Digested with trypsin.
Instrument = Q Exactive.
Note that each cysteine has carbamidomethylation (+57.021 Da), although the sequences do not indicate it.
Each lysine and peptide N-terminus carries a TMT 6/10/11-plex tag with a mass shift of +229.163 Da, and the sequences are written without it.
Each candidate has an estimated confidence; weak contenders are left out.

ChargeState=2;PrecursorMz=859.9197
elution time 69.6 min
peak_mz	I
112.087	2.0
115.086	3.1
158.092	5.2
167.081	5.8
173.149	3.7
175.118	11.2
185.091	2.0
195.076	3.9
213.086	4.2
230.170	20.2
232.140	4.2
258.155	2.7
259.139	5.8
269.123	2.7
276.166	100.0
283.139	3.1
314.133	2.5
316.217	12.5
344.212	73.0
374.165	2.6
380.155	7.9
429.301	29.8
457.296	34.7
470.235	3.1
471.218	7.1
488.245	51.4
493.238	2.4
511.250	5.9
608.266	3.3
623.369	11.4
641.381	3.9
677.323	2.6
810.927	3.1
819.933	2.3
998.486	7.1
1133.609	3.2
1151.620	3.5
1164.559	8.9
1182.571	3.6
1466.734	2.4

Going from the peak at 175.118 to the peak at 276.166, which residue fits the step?
With a residue mass of 101.048, threonine (T) matches the gap of 101.048.

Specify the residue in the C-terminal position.
The residue is arginine (R).

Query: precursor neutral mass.
1717.825 Da. Working: subtract the proton mass 1.00728 from the m/z, then multiply by 2.

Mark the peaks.
| m/z | ion |
|---|---|
| 175.118 | y(1) +R |
| 276.166 | y(2) +T |
| 488.245 | y(4) +PD |
| 998.486 | y(9) |
| 344.212 | b(1) +N |
| 457.296 | b(2) +I |
| 158.092 | y(1)-NH3 |
| 258.155 | y(2)-H2O |
| 259.139 | y(2)-NH3 |
| 374.165 | y(3)-NH3 |
| 470.235 | y(4)-H2O |
| 471.218 | y(4)-NH3 |
| 1164.559 | y(11)-H3PO4 |
| 623.369 | b(4)-H3PO4 |
| 1133.609 | b(9)-H3PO4 |
| 316.217 | a(1) |
| 429.301 | a(2) |
| 810.927 | precursor-H3PO4(2+) |
| 185.091 | DP-CO internal |
| 213.086 | DP internal |
| 283.139 | PGQ internal |
| 314.133 | PDT internal |
| 511.250 | PGQLD internal |
| 112.087 | immonium R-NH3 |
| 230.170 | tag ion |

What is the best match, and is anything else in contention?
{"NIPS(+79.97)PGQLDPDTR": 0.99}

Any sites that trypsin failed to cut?
Missed cleavages: none.

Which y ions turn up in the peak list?
y1, y2, y4 and y9.